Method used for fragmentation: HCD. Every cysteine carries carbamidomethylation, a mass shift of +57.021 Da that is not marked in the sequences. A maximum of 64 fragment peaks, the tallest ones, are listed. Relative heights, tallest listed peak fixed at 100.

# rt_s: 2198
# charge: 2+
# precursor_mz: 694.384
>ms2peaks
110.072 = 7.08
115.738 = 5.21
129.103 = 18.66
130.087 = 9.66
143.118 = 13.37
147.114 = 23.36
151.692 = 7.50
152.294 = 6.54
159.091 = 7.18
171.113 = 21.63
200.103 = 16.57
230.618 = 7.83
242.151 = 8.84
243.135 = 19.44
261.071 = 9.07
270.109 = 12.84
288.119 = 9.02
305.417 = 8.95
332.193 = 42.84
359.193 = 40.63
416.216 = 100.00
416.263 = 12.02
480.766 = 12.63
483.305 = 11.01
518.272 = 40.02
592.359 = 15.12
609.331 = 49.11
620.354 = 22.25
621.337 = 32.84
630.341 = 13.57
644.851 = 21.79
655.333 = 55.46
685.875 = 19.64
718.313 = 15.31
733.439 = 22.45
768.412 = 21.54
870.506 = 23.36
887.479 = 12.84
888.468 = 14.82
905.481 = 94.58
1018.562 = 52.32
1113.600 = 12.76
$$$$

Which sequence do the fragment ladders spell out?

Precursor (2+) at m/z 694.384: neutral mass 1386.753 Da.

y ladder, starting at 19.018 for water plus a proton, read from the C-terminus:
y1 147.114: +128.096 = K
y3 332.193: +185.079 = a gap that fits A + N, or G + Q (order open)
y4 518.272: +186.079 = W
y5 655.333: +137.061 = H
y6 768.412: +113.079 = L/I
y7 905.481: +137.069 = H
y8 1018.562: +113.081 = L/I
End of the y ladder to MH+: 369.20 = a gap (residues unknown)

b ladder (N-terminus first), start = proton (1.007):
b2 171.113: +170.106 = a gap that fits A + V, or G + L/I (order open)
b3 242.151: +71.038 = A
b ion 620.354: +378.203 = a gap (residues unknown)
b ion 733.439: +113.085 = L/I
b ion 870.506: +137.067 = H
b ion 1113.600: +243.094 = a gap that fits D + Q, or E + N, or G + W (order open)
What is left from the last b ion to MH+ less water: 256.15 = a gap that fits K + Q (order open)

Between the cleavages of b 242.151 and y 1018.562, by the precursor mass: 128.05 = Q
Between the cleavages of b 1113.600 and y 332.193, by the precursor mass: 57.02 = G
Between the cleavages of b 1113.600 and y 147.114, by the precursor mass: 128.05 = Q

That gives <170.106>AQLHLHWGQK; these steps do not settle the rest. Leu and Ile weigh the same, so both are written L.

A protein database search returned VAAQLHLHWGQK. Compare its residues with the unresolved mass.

Gap 170.106 -> VA (170.106)
Whole peptide: calculated 1386.752 Da, measured 1386.753.

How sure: confident, 99%
Fragment matches: 110.072 [Imm-H], 129.103 [y1-18], 130.087 [y1-17], 143.118 [a2], 147.114 [y1], 159.091 [Imm-W], 171.113 [b2], 200.103 [int AQ], 242.151 [b3], 332.193 [y3], 518.272 [y4], 592.359 [a6], 609.331 [y10^2+], 620.354 [b6], 621.337 [b11^2+], 644.851 [y11^2+], 655.333 [y5], 685.875 [precursor-17^2+], 733.439 [b7], 768.412 [y6], 870.506 [b8], 905.481 [y7], 1018.562 [y8], 1113.600 [b10]